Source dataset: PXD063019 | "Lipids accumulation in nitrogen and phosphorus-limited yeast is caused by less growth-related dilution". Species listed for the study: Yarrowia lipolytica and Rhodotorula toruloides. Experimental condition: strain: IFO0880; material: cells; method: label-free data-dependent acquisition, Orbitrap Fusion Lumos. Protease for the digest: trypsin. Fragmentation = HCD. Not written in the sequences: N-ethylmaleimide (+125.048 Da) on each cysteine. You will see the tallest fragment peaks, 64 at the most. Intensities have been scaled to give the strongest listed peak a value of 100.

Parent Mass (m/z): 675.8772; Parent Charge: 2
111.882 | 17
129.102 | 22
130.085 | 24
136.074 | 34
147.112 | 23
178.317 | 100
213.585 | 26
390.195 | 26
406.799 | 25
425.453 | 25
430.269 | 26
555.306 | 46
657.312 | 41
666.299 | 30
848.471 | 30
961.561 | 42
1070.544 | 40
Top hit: GAAAQRPPVIGGEK
Confidence in the match: high
Also possible: n/a
Molecular formula: C58H99N19O18; Calculated monoisotopic mass: 1349.7415 Da; Mass error: -1.3 ppm; Residues the ladder does not order: G1-R6, P7-V9, G11-E13
Fragment annotation: [(555.306, "b6+"), (961.561, "b10+"), (848.471, "b9+"), (390.195, "y4+"), (130.085, "y1-NH3+"), (147.112, "y1+"), (129.102, "y1-H2O+")]